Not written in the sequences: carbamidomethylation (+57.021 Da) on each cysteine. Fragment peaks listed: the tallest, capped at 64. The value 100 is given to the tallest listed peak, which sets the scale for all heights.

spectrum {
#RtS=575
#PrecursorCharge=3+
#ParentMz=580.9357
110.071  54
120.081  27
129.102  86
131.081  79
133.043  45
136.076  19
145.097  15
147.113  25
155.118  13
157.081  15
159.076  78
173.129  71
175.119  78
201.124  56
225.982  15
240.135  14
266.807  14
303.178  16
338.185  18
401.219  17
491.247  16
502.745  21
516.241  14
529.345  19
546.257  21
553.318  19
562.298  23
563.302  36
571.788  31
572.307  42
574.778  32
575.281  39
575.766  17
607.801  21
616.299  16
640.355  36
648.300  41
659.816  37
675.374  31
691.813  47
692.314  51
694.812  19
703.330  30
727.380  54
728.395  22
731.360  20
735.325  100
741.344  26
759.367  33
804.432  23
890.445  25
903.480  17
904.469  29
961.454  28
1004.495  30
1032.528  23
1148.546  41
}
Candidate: SALSSM[Oxidation]GSNYSSHLQR
Posterior probability: 0.99
Formula: C70H113N23O27S
Calculated monoisotopic mass: 1739.7897 Da
Error: -2.5 ppm
Intensity explained: 59%
Cleavages seen: 13 of 15
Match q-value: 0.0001
Residues whose order the peaks leave open: S1-A2, H13-L14
Marked peaks: 110.07 -> imm H; 131.08 -> a2; 136.08 -> imm Y; 159.08 -> b2; 173.13 -> internal LS-CO; 175.12 -> y1; 201.12 -> internal LS; 303.18 -> y2; 338.19 -> internal SHL; 502.75 -> y8²⁺; 546.26 -> y9²⁺; 553.32 -> y4; 574.78 -> y10²⁺; 575.28 -> y10²⁺ 13C; 616.30 -> y11-CH4SO²⁺; 640.36 -> y5; 648.30 -> y11²⁺; 659.82 -> y12-CH4SO²⁺; 691.81 -> y12²⁺; 692.31 -> y12²⁺ 13C; 703.33 -> y13-CH4SO²⁺; 727.38 -> y6; 735.33 -> y13²⁺; 890.45 -> y7; 1004.50 -> y8; 1148.55 -> y10

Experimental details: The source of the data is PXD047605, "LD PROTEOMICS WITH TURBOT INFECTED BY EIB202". Taxonomy: Scophthalmus maximus. Recorded for this sample: material: liver lipid droplets; time: 48 hours post-injection; treatment: PBS injection (control). Peptides were produced with trypsin as the protease. These are HCD spectra acquired on Q Exactive HF.